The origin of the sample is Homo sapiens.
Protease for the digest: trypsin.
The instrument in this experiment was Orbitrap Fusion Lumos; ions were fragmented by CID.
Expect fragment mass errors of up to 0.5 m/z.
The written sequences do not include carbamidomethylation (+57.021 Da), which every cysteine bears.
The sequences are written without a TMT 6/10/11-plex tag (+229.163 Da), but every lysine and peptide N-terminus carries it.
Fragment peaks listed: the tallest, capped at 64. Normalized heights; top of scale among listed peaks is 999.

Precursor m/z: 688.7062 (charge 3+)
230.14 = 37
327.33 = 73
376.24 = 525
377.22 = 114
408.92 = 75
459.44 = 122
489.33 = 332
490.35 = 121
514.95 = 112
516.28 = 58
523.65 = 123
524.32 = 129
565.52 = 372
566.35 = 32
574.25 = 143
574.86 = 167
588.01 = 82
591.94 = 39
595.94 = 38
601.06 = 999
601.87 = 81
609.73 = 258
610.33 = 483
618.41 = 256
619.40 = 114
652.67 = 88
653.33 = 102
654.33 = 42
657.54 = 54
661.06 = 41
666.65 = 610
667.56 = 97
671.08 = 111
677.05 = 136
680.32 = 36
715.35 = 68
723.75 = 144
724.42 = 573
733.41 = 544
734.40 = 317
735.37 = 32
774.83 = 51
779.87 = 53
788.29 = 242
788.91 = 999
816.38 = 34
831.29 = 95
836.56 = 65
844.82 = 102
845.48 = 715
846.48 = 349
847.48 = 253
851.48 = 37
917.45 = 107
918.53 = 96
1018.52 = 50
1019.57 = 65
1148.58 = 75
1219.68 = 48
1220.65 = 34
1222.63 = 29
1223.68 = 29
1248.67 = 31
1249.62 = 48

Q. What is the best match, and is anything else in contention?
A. SAQHYTETALDEIK
Assignment confidence: 0.99

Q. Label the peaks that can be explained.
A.
327.33,b4++
376.24,y1
377.22,y1 13C
408.92,b5++
459.44,b6++ or y6++
489.33,y2
490.35,y2 13C
514.95,b7-H2O++
516.28,b3
523.65,b7++
565.52,b8-H2O++ or y8-H2O++
574.25,y8++ or b8++
601.06,b9-H2O++
609.73,b9++
618.41,y3
619.40,y3 13C
653.33,b4
654.33,b4 13C
666.65,b10++
723.75,b11++
733.41,y4
734.40,y4 13C
774.83,y11++
788.29,b12++
816.38,b5
844.82,b13++
846.48,y5
917.45,b6 or y6
1018.52,y7
1248.67,y9

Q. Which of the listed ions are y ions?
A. y1, y2, y3, y4, y5, y7, y9 and y11.

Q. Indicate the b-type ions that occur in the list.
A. b3, b4, b5, b7, b9, b10, b11, b12 and b13.